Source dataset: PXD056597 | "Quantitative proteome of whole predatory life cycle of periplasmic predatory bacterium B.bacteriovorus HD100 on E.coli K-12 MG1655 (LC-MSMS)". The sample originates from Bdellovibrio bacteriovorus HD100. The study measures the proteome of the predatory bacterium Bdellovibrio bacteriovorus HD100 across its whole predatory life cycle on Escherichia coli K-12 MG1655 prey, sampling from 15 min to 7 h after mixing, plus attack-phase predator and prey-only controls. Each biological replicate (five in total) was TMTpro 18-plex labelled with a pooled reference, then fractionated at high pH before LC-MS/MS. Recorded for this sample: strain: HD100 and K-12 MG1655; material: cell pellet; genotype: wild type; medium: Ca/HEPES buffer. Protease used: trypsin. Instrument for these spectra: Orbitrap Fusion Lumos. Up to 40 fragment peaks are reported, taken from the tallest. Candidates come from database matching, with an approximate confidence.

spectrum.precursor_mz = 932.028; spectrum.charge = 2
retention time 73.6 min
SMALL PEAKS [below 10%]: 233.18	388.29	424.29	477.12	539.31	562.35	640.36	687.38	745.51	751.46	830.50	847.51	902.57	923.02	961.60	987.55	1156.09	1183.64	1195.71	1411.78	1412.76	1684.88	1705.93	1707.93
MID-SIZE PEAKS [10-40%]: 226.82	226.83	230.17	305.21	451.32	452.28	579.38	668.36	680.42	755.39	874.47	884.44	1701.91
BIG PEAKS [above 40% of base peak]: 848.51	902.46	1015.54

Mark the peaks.
451.32: y1 +K[+304.2071]; 579.38: y2 +Q; 680.42: y3 +T; 751.46: y4 +A; 848.51: y5 +P; 961.60: y6 +I; 1195.71: y8 +SF; 1411.78: y10 +SE; 452.28: b1 +[+304.2071]-F; 539.31: b2 +S; 668.36: b3 +E; 755.39: b4 +S; 902.46: b5 +F; 1015.54: b6 +I; 1183.64: b8 +PA; 562.35: y2-NH3; 830.50: y5-H2O; 884.44: b5-H2O; 424.29: a1; 640.36: a3; 874.47: a5; 987.55: a6; 923.02: precursor-H2O(2+); 305.21: tag ion

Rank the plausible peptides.
* [+304.2071]-FSESFIPATQK[+304.2071] - high, 99%